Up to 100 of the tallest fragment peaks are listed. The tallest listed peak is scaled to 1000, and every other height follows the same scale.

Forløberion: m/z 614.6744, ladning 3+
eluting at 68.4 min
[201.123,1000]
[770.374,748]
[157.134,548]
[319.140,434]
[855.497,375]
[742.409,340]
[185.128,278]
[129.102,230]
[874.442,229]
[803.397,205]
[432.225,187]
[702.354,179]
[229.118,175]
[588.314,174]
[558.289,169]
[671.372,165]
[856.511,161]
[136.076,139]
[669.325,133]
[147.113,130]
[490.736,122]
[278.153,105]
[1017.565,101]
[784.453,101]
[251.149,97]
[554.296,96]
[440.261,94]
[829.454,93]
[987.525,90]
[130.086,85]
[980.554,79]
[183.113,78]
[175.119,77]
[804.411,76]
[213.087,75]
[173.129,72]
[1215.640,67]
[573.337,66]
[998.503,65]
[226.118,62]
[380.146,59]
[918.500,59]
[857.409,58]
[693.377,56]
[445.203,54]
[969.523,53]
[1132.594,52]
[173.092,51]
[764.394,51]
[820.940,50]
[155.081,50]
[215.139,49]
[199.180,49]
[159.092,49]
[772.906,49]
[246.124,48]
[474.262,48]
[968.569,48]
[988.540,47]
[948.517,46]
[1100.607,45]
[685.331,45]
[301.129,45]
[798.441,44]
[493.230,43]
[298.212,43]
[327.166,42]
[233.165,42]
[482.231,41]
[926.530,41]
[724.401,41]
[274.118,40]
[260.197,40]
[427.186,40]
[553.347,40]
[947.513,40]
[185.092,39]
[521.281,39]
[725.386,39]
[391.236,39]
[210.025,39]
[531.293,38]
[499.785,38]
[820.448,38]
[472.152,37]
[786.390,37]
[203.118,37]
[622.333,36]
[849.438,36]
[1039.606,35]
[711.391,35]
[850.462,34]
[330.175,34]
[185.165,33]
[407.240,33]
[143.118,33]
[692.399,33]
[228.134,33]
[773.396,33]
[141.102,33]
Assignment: AIISNKDILATNGVIHY (high)
PTMs: none | Formula: C83H136N22O25 | Monoisotopic mass: 1841.0047 Da | Source protein: Transforming growth factor-beta-induced protein ig-h3 (TGFBI, Q15582) | Protein's organism: Homo sapiens | Residues the ladder does not order: A1-I2, S4-K6, H16-Y17
Peak assignments: 136.076 is imm(Y) | 157.134 is a2 | 185.128 is b2 | 298.212 is b3 | 301.129 is y2-18 | 319.140 is y2 | 330.175 is internal-SNK | 407.240 is internal-GVIH | 432.225 is y3 | 445.203 is internal-SNKD | 531.293 is y4 | 588.314 is y5 | 685.331 is y6-17 | 702.354 is y6 | 724.401 is b7-18 | 725.386 is b7-17 | 742.409 is b7 | 764.394 is y14-17^2+ | 772.906 is y14^2+ | 803.397 is y7 | 820.448 is y15-18^2+ | 820.940 is y15-17^2+ | 829.454 is y15^2+ | 855.497 is b8 | 857.409 is y8-17 | 874.442 is y8 | 968.569 is b9 | 969.523 is y9-18 | 987.525 is y9 | 1039.606 is b10 | 1100.607 is y10 | 1215.640 is y11

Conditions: The sample derives from Homo sapiens. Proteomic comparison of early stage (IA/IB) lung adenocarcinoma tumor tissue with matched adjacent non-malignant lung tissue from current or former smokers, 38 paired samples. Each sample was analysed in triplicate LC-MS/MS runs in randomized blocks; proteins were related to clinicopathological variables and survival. The sample: material: lung tissue; clinical group: lung adenocarcinoma tumor; method: nanoLC-MS/MS, Q Exactive Plus, data-dependent, label-free. Fragment ions were generated by HCD.